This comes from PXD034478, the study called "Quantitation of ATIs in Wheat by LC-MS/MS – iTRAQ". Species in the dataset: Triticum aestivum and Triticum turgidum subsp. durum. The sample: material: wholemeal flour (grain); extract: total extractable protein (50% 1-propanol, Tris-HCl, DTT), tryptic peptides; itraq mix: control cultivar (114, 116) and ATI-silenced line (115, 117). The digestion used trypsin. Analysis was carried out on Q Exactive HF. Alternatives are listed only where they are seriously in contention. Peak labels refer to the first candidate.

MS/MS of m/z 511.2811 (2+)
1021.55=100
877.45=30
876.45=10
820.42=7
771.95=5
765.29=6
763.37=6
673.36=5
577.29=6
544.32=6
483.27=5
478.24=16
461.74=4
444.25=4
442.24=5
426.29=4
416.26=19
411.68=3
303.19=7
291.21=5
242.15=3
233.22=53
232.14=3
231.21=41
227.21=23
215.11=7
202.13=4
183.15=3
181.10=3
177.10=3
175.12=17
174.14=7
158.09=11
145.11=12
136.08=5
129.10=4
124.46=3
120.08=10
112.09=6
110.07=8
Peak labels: 1021.55 = precursor, 175.12 = y1, 478.24 = b3, 145.11 = whole tag, 158.09 = y1-17, 120.08 = imm(F), 820.42 = y7, 215.11 = y2-17, 174.14 = a1, 544.32 = y5, 112.09 = imm(R-17), 673.36 = y6, 202.13 = b1, 232.14 = y2
Best match: (+144.10)-GFEIAQGR
Posterior probability: 0.98
Mods: an iTRAQ 4-plex tag on the N-terminus; Formula: C42[13C]3H72N13[15N]O13; Monoisotopic mass: 1020.5474 Da; Mass error: +0.2 ppm; Observed mass: 1020.548 Da; Order not shown by the fragments: I4-Q6